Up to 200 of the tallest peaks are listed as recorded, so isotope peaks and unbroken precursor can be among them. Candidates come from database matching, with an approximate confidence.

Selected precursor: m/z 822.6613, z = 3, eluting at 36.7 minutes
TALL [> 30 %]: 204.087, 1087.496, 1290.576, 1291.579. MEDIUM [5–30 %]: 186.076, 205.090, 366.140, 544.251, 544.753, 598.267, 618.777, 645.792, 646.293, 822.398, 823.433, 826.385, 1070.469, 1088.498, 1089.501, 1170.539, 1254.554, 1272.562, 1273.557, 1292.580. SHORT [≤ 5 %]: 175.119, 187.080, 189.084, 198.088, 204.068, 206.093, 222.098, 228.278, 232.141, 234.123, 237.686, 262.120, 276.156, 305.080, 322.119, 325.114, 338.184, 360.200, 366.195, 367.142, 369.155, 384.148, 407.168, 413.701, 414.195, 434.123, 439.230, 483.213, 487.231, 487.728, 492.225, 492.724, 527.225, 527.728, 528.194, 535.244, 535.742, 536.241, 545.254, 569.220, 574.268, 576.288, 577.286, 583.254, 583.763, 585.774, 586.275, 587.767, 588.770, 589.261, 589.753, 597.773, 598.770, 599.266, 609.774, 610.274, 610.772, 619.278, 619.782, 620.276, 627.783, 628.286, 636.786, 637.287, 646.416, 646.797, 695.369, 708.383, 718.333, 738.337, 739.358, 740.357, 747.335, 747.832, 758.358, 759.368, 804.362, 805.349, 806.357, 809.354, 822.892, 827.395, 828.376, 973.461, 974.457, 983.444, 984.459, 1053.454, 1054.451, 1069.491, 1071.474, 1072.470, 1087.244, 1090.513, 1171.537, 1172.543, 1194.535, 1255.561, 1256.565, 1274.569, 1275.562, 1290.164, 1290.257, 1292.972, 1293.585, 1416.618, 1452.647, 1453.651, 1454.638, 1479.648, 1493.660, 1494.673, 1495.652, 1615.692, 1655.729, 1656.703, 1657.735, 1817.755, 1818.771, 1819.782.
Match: N(HexNAc2Hex6)FSYHTYR, probable, 90%
Calculated monoisotopic mass: 2464.9640 Da
Precursor error: -0.8 ppm
Cleavages seen: 7 of 7
Peaks accounted for:
175.12	y1
186.08	ox HexNAc-H2O
187.08	ox HexNAc-H2O 13C
204.09	ox HexNAc
205.09	ox HexNAc 13C
206.09	ox HexNAc 13C2
234.12	a2
262.12	b2
338.18	y2
366.14	ox HexHexNAc
367.14	ox HexHexNAc 13C
439.23	y3
487.23	y7++
487.73	y7++ 13C
528.19	ox Hex2HexNAc
544.25	Y0++
544.75	Y0++ 13C
545.25	Y0++ 13C2
576.29	y4
577.29	y4 13C
645.79	Y1++
646.29	Y1++ 13C
646.80	Y1++ 13C2
739.36	y5
740.36	y5 13C
747.34	Y2++
747.83	Y2++ 13C
826.39	y6
827.40	y6 13C
973.46	y7
974.46	y7 13C
1087.50	Y0
1088.50	Y0 13C
1089.50	Y0 13C2
1090.51	Y0 13C3
1290.58	Y1
1291.58	Y1 13C
1292.58	Y1 13C2
1293.59	Y1 13C3
1493.66	Y2
1494.67	Y2 13C
1655.73	Y3
1817.76	Y4
1818.77	Y4 13C
1819.78	Y4 13C2

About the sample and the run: Species: Bombyx mori. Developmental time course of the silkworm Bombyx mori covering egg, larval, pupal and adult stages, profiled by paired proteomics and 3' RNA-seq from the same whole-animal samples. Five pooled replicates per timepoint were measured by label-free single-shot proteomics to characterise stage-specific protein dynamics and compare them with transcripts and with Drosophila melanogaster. Protein cleavage by trypsin. How were the spectra acquired? On Orbitrap Exploris 480, using HCD.